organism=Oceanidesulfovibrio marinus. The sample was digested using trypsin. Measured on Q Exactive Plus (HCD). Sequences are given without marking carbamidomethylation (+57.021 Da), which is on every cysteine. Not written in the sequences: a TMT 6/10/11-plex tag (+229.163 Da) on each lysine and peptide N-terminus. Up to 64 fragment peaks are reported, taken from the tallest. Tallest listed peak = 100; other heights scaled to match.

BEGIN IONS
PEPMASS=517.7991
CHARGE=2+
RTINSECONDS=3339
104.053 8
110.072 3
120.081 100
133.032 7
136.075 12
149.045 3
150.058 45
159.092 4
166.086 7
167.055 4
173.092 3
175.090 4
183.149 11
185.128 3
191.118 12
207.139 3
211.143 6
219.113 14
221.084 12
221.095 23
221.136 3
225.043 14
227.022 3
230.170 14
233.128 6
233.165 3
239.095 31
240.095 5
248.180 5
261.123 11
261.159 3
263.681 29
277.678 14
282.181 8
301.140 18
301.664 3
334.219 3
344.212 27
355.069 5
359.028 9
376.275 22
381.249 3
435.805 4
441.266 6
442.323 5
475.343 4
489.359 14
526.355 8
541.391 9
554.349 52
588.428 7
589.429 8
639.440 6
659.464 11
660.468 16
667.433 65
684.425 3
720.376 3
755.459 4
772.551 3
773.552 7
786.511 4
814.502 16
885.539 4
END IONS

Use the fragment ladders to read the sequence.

A neutral mass of 1033.584 Da follows from the precursor at m/z 517.7991 with charge 2+.

b-ion ladder, read starting at the N-terminus, from a single proton (1.007):
b1 344.212: +343.205 = N with the terminal +229.16
b2 441.266: +97.054 = P
b3 554.349: +113.083 = L/I
b4 667.433: +113.084 = L/I
b5 814.502: +147.069 = F
b6 885.539: +71.037 = A
Between the last b ion and the whole peptide (MH+ - H2O): 131.04 = M

The peptide assignment is NPIIFAM, for which the calculated mass is 1033.583 Da. The ladders do not distinguish L from I.

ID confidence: 0.99
Fragment matches: y1 150.058; y2 221.095; b1 344.212; b2 441.266; b3 554.349; b4 667.433; b5 814.502; b6 885.539; a3 526.355; a4 639.440; a5 786.511; internal PI-CO 183.149; internal FA-CO 191.118; internal PI 211.143; internal FA 219.113; internal IF-CO 233.165; internal IF 261.159; imm. M 104.053; imm. F 120.081; tag ion 230.170